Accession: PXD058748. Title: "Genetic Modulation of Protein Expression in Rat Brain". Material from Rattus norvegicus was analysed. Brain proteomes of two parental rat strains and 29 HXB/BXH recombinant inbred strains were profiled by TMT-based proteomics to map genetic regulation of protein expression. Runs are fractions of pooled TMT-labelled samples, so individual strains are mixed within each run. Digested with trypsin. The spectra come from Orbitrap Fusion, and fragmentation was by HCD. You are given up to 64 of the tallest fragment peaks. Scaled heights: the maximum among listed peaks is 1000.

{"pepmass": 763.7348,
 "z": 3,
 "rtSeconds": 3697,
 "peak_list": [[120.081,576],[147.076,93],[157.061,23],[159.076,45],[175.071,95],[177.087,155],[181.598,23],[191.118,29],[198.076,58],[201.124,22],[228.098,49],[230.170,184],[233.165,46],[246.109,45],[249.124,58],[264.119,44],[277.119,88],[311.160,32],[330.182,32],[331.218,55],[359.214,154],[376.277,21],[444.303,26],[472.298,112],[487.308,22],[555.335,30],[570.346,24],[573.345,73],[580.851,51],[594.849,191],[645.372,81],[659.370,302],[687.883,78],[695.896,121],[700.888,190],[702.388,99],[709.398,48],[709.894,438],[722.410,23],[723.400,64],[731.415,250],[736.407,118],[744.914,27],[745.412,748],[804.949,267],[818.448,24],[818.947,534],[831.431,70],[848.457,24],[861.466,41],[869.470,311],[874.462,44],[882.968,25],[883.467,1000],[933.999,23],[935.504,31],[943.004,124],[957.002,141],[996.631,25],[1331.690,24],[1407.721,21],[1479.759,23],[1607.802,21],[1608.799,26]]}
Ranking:
- [TMT6plex]-ELTEEK[TMT6plex]ETAFEFLSSA (99%)
Calculated monoisotopic mass: 2288.1830 Da | Cleavages seen: 14 of 15 | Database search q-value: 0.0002 | Protein's organism: Rattus norvegicus | Precursor neutral mass: 2288.183 Da | Order not shown by the fragments: S15-A16
Ion assignments: 177.087 [y2], 264.119 [y3], 359.214 [b1], 472.298 [b2], 573.345 [b3], 702.388 [b4], 831.431 [b5], 594.849 [b6^2], 659.370 [b7^2], 709.894 [b8^2], 745.412 [b9^2], 818.947 [b10^2], 883.467 [b11^2], 957.002 [b12^2], 159.076 [y2-H2O], 246.109 [y3-H2O], 555.335 [b3-H2O], 700.888 [b8-H2O^2], 736.407 [b9-H2O^2], 874.462 [b11-H2O^2], 331.218 [a1], 444.303 [a2], 147.076 [internal SS-CO], 157.061 [internal SS-H2O], 175.071 [internal SS], 201.124 [internal LS], 249.124 [internal FE-CO], 277.119 [internal FE], 487.308 [internal EK[TMT6plex]], 120.081 [immonium F], 230.170 [whole tag]